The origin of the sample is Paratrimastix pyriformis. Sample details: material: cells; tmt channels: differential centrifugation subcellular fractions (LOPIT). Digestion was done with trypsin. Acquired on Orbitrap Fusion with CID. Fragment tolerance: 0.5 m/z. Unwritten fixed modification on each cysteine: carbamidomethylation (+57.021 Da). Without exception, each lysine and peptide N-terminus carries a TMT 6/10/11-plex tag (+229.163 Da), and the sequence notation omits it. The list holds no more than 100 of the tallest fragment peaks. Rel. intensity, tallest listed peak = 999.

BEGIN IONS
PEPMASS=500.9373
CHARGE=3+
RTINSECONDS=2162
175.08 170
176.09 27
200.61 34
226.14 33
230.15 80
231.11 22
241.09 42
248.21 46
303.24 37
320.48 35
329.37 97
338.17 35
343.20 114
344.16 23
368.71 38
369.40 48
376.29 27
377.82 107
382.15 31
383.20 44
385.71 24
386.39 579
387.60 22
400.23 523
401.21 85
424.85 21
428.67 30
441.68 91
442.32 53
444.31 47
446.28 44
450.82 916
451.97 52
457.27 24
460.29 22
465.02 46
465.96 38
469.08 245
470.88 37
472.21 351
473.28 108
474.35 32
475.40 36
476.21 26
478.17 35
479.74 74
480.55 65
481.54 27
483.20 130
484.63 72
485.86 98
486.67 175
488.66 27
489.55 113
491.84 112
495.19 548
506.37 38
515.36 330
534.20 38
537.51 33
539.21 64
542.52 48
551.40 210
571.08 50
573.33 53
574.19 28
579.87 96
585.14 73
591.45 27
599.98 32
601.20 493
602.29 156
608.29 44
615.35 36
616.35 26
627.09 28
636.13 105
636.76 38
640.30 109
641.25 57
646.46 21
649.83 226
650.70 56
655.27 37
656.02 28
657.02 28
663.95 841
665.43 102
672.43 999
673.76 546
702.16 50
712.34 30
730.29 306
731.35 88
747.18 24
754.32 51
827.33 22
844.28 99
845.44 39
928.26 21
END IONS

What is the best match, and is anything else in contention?
LEEENTRPQR
Estimated probability: 0.99

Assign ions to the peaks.
y1 175.08
y5²⁺ 329.37
b1 343.20
y6²⁺ 386.39
y3 400.23
y3 13C 401.21
y7-H2O²⁺ 441.68
y7²⁺ 450.82
b2 472.21
precursor-H2O³⁺ 495.19
y8²⁺ 515.36
b7²⁺ 551.40
a3 573.33
y9²⁺ 579.87
b3 601.20
b3 13C 602.29
y5-NH3 640.30
y5-NH3 13C 641.25
b9²⁺ 663.95
b4-H2O 712.34
b4 730.29
b4 13C 731.35
b5 844.28
b5 13C 845.44

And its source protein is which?
SAM domain-containing protein (PAPYR_4797, A0ABQ8ULE1), residues 339 to 348.

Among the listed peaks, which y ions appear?
y1, y3, y5, y6, y7, y8 and y9.